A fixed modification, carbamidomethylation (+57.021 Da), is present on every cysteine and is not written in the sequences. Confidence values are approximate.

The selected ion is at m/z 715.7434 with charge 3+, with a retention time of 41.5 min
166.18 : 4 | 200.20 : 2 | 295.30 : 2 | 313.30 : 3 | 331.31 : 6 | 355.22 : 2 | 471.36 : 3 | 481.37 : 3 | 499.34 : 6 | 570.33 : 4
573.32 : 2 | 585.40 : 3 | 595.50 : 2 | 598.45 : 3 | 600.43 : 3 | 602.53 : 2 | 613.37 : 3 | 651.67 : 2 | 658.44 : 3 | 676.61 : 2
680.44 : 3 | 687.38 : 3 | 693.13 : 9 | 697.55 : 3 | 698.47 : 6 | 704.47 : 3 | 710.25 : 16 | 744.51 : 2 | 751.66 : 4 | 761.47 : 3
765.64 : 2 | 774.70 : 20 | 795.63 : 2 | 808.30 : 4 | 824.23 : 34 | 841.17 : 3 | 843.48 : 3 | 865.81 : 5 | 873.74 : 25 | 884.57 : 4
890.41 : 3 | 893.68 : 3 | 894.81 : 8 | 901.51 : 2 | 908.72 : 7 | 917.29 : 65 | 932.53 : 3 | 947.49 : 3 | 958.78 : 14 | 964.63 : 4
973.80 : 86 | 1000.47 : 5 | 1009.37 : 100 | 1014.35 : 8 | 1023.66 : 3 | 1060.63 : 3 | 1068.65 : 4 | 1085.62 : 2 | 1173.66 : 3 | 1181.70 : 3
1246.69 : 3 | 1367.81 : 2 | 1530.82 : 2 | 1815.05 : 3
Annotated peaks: 331.31 [y2+], 166.18 [y2++], 658.44 [y5+], 901.51 [y7+], 1085.62 [y9+], 693.13 [y11++], 774.70 [y12++], 824.23 [y13++], 873.74 [y14++], 917.29 [y15++], 973.80 [y16++], 1009.37 [y17++], 200.20 [b2+], 499.34 [b5+], 598.45 [b6+], 761.47 [b7+], 947.49 [b8+], 1060.63 [b9+], 1173.66 [b10+], 1815.05 [b16+], 1181.70 [y10-NH3+], 1530.82 [y12-NH3+], 295.30 [b3-H2O+], 481.37 [b5-H2O+], 471.36 [a5+]
Proposed peptides:
1. KALSVVYWLLANEVLDRR	secure, 99%
Modified residues: none; Formula: C99H161N27O26; Matched intensity: 71%; Measured neutral mass: 2144.208 Da

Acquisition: Sample details: run type: fraction series; organism: Candidatus Nanohaloarchaeum antarcticus with Halorubrum lacusprofundi (enrichment co-culture); material: cells (whole cell protein extract); extract: SDS-PAGE gel slice, in-gel trypsin digest; fraction: gel slice below 52 kDa. The protease used was trypsin. The mass spectrometer used for acquisition was Orbitrap Fusion Lumos. Low-resolution MS/MS; allow 0.5 m/z on fragment masses.